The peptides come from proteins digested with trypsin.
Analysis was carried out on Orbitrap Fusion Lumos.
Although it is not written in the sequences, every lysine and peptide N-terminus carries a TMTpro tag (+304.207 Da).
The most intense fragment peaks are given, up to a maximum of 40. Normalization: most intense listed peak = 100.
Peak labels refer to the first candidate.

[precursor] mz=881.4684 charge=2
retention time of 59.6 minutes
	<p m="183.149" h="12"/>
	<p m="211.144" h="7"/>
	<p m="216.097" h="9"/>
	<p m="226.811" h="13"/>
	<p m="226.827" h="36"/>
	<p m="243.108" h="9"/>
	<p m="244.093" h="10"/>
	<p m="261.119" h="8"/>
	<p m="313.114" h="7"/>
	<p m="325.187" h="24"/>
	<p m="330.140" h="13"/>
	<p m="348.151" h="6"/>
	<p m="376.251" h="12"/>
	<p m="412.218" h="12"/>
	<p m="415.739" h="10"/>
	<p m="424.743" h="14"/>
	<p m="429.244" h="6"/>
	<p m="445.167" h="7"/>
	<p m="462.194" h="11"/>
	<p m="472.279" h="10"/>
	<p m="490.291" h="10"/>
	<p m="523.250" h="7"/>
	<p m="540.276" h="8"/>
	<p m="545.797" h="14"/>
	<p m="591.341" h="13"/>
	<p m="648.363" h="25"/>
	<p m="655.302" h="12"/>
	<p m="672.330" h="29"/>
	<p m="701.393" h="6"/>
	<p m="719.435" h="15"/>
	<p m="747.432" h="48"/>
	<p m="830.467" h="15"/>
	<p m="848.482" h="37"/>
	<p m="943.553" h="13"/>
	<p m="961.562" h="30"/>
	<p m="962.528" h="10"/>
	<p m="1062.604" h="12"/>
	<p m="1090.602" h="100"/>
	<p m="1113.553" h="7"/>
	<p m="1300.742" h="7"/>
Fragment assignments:
261.119  y2 +QN
348.151  y3 +S
462.194  y4 +N
672.330  y6 +PI
376.251  b1 +A
490.291  b2 +N
591.341  b3 +T
648.363  b4 +G
747.432  b5 +V
848.482  b6 +T
961.562  b7 +L
1090.602  b8 +E
1300.742  b10 +PI
243.108  y2-H2O
244.093  y2-NH3
330.140  y3-H2O
445.167  y4-NH3
655.302  y6-NH3
472.279  b2-H2O
830.467  b6-H2O
943.553  b7-H2O
719.435  a5
1062.604  a8
183.149  internal-PI-CO
211.144  internal-PI
216.097  internal-NT
325.187  internal-PIN
412.218  internal-PINS
540.276  internal-PINSQ
Top hit: ANTGVTLEPINSQN
Certainty: 99%
PTMs: only the fixed ones; Molecular formula: C68[13C]7H125N19[15N]2O27; Theoretical neutral mass: 1760.9229 Da; Error: -0.4 ppm; Intensity explained: 80%; Backbone bonds with an ion: 11 of 13; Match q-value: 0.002; Neutral mass: 1760.922 Da